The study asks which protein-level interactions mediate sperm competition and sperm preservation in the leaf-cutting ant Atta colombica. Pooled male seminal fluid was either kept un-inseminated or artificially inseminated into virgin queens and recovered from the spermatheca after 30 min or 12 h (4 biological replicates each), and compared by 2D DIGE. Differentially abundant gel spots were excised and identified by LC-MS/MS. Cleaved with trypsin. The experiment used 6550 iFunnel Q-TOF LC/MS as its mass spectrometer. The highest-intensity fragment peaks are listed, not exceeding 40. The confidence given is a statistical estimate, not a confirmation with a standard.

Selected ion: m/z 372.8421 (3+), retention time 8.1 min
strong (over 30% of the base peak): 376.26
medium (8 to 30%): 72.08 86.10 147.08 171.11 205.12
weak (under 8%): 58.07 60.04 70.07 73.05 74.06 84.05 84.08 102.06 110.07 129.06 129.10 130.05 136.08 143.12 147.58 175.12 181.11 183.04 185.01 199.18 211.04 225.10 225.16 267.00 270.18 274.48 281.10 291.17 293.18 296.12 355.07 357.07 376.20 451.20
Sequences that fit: no reliable match